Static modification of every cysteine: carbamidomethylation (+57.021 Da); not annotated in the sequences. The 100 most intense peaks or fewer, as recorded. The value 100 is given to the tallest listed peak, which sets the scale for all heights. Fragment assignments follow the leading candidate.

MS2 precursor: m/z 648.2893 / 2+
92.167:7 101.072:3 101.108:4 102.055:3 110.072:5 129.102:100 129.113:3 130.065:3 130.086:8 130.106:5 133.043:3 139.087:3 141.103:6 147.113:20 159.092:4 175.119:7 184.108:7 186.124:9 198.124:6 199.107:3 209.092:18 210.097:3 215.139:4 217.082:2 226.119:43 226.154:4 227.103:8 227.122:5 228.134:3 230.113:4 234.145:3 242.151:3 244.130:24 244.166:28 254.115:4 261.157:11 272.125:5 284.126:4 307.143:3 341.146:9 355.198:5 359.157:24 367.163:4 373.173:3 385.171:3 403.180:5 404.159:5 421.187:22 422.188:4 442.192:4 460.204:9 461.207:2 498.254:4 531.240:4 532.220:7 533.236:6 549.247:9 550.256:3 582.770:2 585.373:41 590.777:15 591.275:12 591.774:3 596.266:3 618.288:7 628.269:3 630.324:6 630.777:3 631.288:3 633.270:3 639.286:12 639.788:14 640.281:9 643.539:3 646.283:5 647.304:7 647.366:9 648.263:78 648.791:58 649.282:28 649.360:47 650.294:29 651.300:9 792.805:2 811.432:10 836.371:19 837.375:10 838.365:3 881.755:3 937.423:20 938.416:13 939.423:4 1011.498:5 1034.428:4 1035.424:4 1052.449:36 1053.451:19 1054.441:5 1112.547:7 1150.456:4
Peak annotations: Imm-Q (101.07); Imm-K (101.11); y1-18 (129.10); y1-17 (130.09); Imm-C(cam) (133.04); y1 (147.11); Imm-W (159.09); int. DT (217.08); b2-18 (226.12); b2-17 (227.10); b2-18 isotope (227.12); int. TQ (230.11); b2 (244.13); y2 (261.16); b3-18 (341.15); b3 (359.16); y3-18 (403.18); y3-17 (404.16); y3 (421.19); y3 isotope (422.19); b4-18 (442.19); b4 (460.20); b4 isotope (461.21); y4-17 (532.22); y4 (549.25); y9^2 (590.78); y9^2 isotope (591.28); y9^2 2nd isotope (591.77); a5 (618.29); b5-18 (628.27); y5-17 (633.27); parent-18^2 (639.29); parent-18^2 isotope (639.79); b5 (646.28); y5 (650.29); y5 isotope (651.30); y6 (836.37); y6 isotope (837.38); y7 (937.42); b8 (1035.42); y8 (1052.45); y8 isotope (1053.45)
Plausible peptides:
* DKDTWTQCNK | very strong
Formula: C53H82N16O20S
Calculated mass: 1294.5612 Da
Mass error: +2.2 ppm
Share of listed intensity explained: 51%
Cleavages seen: 9 of 9
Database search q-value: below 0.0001
Protein: Disintegrin and metalloproteinase domain-containing protein 22 (Adam22, Q9R1V6)
Protein positions: 584-593
Protein's organism: Mus musculus
Residues whose order the peaks leave open: none

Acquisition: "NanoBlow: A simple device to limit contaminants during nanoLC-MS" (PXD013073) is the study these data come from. This sample is of Mus musculus origin. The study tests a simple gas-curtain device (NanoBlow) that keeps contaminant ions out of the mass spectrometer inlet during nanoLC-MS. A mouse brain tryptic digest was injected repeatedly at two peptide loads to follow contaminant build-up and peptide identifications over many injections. Experimental condition: material: brain tryptic digest; dose: 100 ng peptide injected. Protease for the digest: trypsin. The peptide ions were fragmented by HCD; the mass spectrometer was Q Exactive.